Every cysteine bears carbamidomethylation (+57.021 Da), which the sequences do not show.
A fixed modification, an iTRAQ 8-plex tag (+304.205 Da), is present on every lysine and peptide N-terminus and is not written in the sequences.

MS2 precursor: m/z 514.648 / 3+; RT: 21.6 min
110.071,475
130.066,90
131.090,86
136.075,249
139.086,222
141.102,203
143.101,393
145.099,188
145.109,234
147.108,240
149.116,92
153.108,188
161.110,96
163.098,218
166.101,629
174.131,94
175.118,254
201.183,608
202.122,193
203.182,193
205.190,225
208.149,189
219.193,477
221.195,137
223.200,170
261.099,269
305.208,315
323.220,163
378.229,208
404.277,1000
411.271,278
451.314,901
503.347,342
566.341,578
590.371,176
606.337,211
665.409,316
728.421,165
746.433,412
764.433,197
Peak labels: 305.208 -> tag ion | 404.277 -> b1+ | 451.314 -> y1+ | 503.347 -> b2+ | 566.341 -> y2+ | 590.371 -> b3+ | 665.409 -> y3+ | 746.433 -> b5-H2O+ | 764.433 -> b5+
Proposed peptides: {"VVSSSIVDK": "99%"}
Mods: only the fixed ones
Molecular formula: C54[13C]14H120N16[15N]2O21
Explained intensity: 36%
Cleavages seen: 7 of 8
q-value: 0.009
Neutral mass: 1540.922 Da

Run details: enzyme=trypsin. Instrument used: Q Exactive.